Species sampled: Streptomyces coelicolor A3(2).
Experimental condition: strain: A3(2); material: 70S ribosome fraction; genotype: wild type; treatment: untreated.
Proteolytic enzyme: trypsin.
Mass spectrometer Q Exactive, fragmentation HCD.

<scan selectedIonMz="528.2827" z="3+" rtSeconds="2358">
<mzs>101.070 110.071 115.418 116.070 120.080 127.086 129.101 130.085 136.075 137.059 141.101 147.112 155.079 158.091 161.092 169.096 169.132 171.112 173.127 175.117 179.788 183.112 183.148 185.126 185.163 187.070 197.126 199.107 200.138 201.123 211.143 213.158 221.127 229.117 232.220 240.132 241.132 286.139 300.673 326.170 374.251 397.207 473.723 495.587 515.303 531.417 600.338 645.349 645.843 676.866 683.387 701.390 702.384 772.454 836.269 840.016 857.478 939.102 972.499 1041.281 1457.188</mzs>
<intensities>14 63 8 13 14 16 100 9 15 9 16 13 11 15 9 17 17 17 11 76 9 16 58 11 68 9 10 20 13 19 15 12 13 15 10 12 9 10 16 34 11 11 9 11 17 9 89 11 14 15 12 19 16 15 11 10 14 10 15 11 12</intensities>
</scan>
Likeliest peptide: TPIDAIDGVTPEKAR, 0.99
Elemental formula: C68H115N19O24; Calculated mass: 1581.8362 Da; Error: -6.3 ppm; Order taken from the database: T1-P2, I3-I6, G8-V9, P11-E12, K13-A14
Peak labels:
y1-NH3+: 158.091
a2+: 171.112
y1+: 175.117
b2+: 199.107
int IDG: 286.139
y5++: 300.673
int PID: 326.170
y3+: 374.251
int PIDA: 397.207
y5+: 600.338
y6-H2O+: 683.387
y6+: 701.390
y8+: 857.478
y9+: 972.499